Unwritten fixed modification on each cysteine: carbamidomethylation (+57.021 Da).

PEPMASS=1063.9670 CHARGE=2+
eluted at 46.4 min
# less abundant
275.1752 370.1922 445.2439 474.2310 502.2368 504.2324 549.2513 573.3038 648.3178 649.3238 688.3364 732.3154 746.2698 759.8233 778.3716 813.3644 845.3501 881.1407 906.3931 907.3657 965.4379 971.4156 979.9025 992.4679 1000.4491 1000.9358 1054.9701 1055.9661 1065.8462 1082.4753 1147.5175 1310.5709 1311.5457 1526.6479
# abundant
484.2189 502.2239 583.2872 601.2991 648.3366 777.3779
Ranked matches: {"SVEWVSETEDGMEPEFQK": "very high, 99%"}
Modified residues: none
Chemical formula: C92H135N21O35S
Calculated monoisotopic mass: 2125.9150 Da
Explained intensity: 60%
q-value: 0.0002
Source protein: DUF11 domain-containing protein (NEF87_004105, A0ABY6HWE5)
Organism: Candidatus Lokiarchaeum
Order not fixed by the main ion series: S1-E3, T8-D10, G11-M12, P14-F16, Q17-K18
Marked peaks:
mz,ion
275.1752,y(2)
484.2189,b(4)-H2O
502.2239,b(4)
573.3038,a(5)
583.2872,b(5)-H2O
601.2991,b(5)
648.3366,y(5)
688.3364,b(6)
777.3779,y(6)
813.3644,y(14)++
906.3931,y(15)++
965.4379,y(8)
1054.9701,parent-H2O++
1310.5709,y(11)
1526.6479,y(13)

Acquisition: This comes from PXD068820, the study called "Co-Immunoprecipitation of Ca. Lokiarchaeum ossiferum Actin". Organism(s): Candidatus Lokiarchaeum ossiferum. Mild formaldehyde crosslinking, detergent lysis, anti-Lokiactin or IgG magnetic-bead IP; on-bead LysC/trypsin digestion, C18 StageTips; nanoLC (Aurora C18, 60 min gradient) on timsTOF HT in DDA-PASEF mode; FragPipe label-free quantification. Conditions of this sample: material: formaldehyde-crosslinked cell lysate; treatment: anti-Lokiactin antibody pull-down; extract: immunoprecipitation, on-bead digest. The protein sample was treated with trypsin for digestion. Acquisition was done on timsTOF HT.